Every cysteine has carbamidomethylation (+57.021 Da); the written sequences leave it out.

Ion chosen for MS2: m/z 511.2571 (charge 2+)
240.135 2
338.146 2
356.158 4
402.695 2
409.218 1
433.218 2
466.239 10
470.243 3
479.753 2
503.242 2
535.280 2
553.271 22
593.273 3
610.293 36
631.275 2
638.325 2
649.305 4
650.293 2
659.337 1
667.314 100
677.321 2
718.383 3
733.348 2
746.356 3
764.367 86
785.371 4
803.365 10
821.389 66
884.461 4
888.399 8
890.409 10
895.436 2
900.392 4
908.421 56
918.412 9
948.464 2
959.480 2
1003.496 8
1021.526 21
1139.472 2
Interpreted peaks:
* 409.22 = y3
* 466.24 = y4
* 553.27 = y5
* 610.29 = y6
* 667.31 = y7
* 764.37 = y8
* 821.39 = y9
* 908.42 = y10
* 649.31 = y7-H2O
* 650.29 = y7-NH3
* 746.36 = y8-H2O
* 890.41 = y10-H2O
* 240.14 = b3-H2O
* 356.16 = int PGGSG
Sequences that fit:
1. LSGPGGSGSFR [99%]
Mods: none
Elemental formula: C43H68N14O15
Calculated mass: 1020.4989 Da
Precursor error: +0.8 ppm
Protein match: Alpha-internexin (Ina, P46660)
Protein's organism: Mus musculus
Neutral mass: 1020.500 Da

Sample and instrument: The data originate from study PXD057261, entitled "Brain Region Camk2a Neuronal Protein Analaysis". This sample is of Mus musculus origin. Camk2a+ excitatory neurons in mice were labelled in vivo with a cell-type-specific BONCAT tool (mutant PheRS expressed under Camk2a-Cre), brain regions were dissected, and labelled nascent proteins were enriched and analysed by LC-MS. These runs compare cortex from a BONCAT transgenic mouse with a wild-type background control to identify labelled neuronal proteins. Conditions of this sample: extract: BONCAT-labelled protein enrichment (DBCO beads). Digestion of the proteins employed trypsin. Mass spectrometer used: timsTOF Pro.